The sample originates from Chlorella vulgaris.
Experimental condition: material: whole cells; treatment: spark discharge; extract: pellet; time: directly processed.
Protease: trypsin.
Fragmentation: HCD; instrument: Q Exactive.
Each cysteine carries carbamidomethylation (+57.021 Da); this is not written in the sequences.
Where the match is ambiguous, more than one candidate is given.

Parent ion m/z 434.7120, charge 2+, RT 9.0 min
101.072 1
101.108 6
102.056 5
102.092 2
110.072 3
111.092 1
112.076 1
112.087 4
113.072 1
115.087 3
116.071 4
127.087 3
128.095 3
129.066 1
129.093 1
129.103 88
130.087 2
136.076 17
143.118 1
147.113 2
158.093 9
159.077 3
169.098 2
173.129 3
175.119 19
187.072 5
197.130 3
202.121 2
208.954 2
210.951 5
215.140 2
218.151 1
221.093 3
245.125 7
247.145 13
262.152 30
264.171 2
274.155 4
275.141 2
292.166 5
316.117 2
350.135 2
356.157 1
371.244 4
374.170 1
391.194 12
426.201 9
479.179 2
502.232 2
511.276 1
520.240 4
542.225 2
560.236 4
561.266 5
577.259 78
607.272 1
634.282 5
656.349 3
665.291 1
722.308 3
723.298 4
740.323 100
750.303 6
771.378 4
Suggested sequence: KYGEESR - 99%
Mods: none; Molecular formula: C36H57N11O14; Theoretical neutral mass: 867.4086 Da; Precursor error: +0.9 ppm; Share of listed intensity explained: 65%; Backbone bonds with an ion: 6 of 6; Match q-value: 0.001; Protein: Uncharacterized protein (D9Q98_005915, A0A9D4Z115); Position in protein: 35-41; Cleavage: one end was not made by the enzyme; Stretches of unproven order: none
Matched peaks:
175.119 y1
262.152 y2
391.194 y3
520.240 y4
577.259 y5
740.323 y6
292.166 b2
607.272 b5
158.093 y1-NH3
245.125 y2-NH3
374.170 y3-NH3
502.232 y4-H2O
560.236 y5-NH3
722.308 y6-H2O
723.298 y6-NH3
274.155 b2-H2O
275.141 b2-NH3
101.108 a1
264.171 a2
426.201 precursor-NH3++
159.077 internal GE-CO
187.072 internal GE
221.093 internal YG
316.117 internal GEE
350.135 internal YGE
479.179 internal YGEE
102.056 immonium E
112.087 immonium R-NH3
136.076 immonium Y